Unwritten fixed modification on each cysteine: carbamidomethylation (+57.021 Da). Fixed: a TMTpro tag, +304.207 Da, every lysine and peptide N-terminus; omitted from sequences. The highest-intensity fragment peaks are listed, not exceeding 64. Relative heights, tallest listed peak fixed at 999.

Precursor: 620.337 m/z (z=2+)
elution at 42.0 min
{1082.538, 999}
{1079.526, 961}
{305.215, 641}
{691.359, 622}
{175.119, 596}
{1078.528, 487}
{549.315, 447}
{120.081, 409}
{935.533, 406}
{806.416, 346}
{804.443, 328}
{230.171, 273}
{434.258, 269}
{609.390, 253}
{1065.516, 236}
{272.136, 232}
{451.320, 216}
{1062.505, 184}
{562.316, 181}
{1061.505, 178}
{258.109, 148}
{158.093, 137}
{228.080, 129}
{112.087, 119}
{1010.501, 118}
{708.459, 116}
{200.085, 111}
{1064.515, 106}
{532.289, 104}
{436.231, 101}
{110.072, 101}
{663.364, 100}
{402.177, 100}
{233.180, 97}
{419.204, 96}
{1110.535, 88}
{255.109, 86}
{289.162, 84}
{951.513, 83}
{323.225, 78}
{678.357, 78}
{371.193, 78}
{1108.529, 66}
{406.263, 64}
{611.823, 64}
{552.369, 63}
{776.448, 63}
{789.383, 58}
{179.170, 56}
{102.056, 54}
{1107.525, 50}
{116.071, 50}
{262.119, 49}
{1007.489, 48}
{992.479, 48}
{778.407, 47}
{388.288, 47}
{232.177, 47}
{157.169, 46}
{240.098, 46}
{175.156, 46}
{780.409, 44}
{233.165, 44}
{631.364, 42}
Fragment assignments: Imm-E (102.056); Imm-R-NH3 (112.087); Imm-F (120.081); y1-NH3 (158.093); y1 (175.119); y2-NH3 (272.136); y2 (289.162); tag ion (305.215); int QEL (371.193); a1 (406.263); y3-NH3 (419.204); b1 (434.258); y3 (436.231); y4-NH3 (532.289); y4 (549.315); b2 (562.316); parent-NH3 2+ (611.823); a3 (663.364); y5 (678.357); b3 (691.359); a4 (776.448); y6-NH3 (789.383); b4 (804.443); y6 (806.416); b5 (951.513)
Matches:
* EQELFNR [secure, 99%]
Mods: only the fixed ones
Formula: C48[13C]7H87N13[15N]2O17
Calculated monoisotopic mass: 1238.6580 Da
Intensity explained: 46%
Bond coverage: 6 of 6
Protein's organism: Homo sapiens
Precursor neutral mass: 1238.659 Da

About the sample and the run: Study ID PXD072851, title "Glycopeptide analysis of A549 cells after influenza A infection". Recorded for this sample: organism: Homo sapiens; influenza A virus; strain: A549; material: cells; fraction: F13. Cleaved with trypsin. Fragmented by HCD.